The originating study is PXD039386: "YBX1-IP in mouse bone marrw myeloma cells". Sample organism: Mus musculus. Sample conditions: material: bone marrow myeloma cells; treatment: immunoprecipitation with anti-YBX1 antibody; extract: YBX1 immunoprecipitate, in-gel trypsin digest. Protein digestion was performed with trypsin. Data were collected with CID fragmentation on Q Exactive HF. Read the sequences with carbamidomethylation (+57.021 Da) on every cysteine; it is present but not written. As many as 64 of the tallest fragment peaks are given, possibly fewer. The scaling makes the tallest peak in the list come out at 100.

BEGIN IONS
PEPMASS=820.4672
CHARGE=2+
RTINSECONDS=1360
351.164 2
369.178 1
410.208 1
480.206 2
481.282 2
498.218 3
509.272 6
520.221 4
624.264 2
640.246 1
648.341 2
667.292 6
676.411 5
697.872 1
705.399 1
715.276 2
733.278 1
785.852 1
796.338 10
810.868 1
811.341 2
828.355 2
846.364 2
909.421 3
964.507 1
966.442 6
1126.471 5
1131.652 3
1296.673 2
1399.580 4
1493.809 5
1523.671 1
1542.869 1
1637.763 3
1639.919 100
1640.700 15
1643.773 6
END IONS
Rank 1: PPSGAVPVTGTPPHVVK
Reliability: good, 90%
Formula: C75H122N20O21; Monoisotopic mass: 1638.9093 Da; Protein match: Ras GTPase-activating protein-binding protein 1 (G3bp1, P97855); Position in protein: 258-274; Taxon: Mus musculus; Cleavage: one end was not made by the enzyme
Assigned peaks: 410.208 is b5 | 509.272 is b6 | 648.341 is b14²⁺ | 676.411 is y6 | 697.872 is b15²⁺ | 705.399 is b8 | 964.507 is b11 | 1131.652 is y11 | 1493.809 is b16 | 1542.869 is y16 | 1639.919 is parent